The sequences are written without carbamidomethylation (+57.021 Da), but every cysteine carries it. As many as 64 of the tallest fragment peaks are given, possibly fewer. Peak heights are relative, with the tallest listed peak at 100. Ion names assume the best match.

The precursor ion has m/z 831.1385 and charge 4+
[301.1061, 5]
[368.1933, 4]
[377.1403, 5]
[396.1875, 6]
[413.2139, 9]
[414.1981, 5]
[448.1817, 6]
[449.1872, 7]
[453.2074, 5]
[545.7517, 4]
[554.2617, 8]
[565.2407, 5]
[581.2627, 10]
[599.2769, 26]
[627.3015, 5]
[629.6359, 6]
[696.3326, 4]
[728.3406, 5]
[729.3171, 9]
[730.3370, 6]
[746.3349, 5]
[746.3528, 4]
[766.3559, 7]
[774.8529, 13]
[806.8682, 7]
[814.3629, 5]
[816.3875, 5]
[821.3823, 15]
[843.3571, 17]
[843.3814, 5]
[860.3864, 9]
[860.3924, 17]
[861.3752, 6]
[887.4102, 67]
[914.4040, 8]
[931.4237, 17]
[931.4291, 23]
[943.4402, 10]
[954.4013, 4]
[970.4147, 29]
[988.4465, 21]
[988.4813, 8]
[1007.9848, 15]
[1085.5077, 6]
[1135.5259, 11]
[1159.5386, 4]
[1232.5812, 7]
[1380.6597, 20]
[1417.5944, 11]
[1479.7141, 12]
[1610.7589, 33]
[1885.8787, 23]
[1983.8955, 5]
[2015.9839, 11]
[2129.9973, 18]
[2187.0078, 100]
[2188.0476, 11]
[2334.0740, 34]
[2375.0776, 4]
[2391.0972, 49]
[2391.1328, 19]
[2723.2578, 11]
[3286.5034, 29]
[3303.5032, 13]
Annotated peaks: b4-NH3 396.19; b4 413.21; int GDQL 414.20; int GEFN 448.18; b5-NH3 453.21; b6-H2O 581.26; b6 599.28; y16^3+ 629.64; b7-H2O 728.34; b7-NH3 729.32; b7 746.35; y22^3+ 821.38; b8-NH3 843.36; b8 860.39; y15^2+ 887.41; b9-NH3 914.40; b9 931.43; b10 988.45; y17^2+ 1007.98; y19-NH3^2+ 1085.51; b11 1135.53; y12 1380.66; b14-H2O 1417.59; y13 1479.71; y14 1610.76; y18 2130.00; y19 2187.01; y20 2334.07; y21 2391.10; y24 2723.26
Peptide candidates: {"QNGLGEFNAGFGDQLYMVEERPADNHLDGK": "90%"}
Molecular formula: C143H213N41O49S
Calculated monoisotopic mass: 3320.5157 Da
Error: +2.8 ppm
Cleavages seen: 14 of 29
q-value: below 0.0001
Taxon: Flavobacterium johnsoniae
Residues whose order the peaks leave open: Q1-L4, G5-E6, E19-K30

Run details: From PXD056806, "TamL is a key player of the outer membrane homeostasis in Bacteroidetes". Species: Flavobacterium johnsoniae. Sample details: medium: CYE medium. Cleaved with trypsin. Measured on timsTOF Pro.